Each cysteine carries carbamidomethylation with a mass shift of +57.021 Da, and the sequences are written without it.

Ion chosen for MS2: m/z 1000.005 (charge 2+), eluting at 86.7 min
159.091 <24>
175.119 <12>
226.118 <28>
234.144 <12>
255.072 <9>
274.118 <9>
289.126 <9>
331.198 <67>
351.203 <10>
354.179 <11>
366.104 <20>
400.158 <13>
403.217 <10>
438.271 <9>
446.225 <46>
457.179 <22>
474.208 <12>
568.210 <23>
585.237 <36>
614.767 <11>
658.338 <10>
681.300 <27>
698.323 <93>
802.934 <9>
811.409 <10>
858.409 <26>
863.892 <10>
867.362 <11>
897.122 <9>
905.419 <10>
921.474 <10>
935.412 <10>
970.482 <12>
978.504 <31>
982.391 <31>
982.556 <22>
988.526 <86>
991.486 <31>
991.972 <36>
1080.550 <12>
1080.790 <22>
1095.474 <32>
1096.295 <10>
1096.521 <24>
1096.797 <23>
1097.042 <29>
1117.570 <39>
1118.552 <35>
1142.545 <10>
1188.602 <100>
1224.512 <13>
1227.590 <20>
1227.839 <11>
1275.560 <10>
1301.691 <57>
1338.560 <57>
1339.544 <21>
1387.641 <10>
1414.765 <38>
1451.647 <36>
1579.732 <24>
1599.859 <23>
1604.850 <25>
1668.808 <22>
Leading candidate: [Carbamyl]-NNQGQLIAEPFYHLPSK (99%)
Modifications: carbamylation on the N-terminus
Chemical formula: C90H135N25O27
Calculated monoisotopic mass: 1997.9959 Da
Cleavages seen: 10 of 16
Source protein: Protein polybromo-1 (PBRM1, Q86U86)
Location: 398-414
Order not shown by the fragments: N2-Q3, P10-L14, S16-K17
What each peak is: 234.144 = y2, 255.072 = b2-17, 331.198 = y3, 400.158 = b3, 457.179 = b4, 568.210 = b5-17, 585.237 = b5, 658.338 = internal PFYHL, 681.300 = b6-17, 698.323 = b6, 811.409 = b7, 921.474 = y16(2+), 988.526 = y8, 991.486 = parent-17(2+), 1117.570 = y9, 1188.602 = y10, 1301.691 = y11, 1414.765 = y12, 1599.859 = y14, 1668.808 = b14
Likely co-fragmented peptide: WSFQLNELDNM[Oxidation]NSTER, 2+, precursor 1000.45. Ions: 175.119 = y1, 274.118 = b2, 867.362 = y7, 905.419 = b7, 982.391 = y8, 1095.474 = y9, 1224.512 = y10, 1338.560 = y11, 1451.647 = y12

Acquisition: The sample was sourced from Homo sapiens. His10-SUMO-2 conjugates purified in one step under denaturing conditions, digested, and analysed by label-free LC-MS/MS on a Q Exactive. The sample: strain: U2OS; treatment: untreated; time: 0 h; extract: His10-SUMO-2 conjugate purification (denaturing). Cleaved with trypsin. For these spectra the fragmentation method was HCD.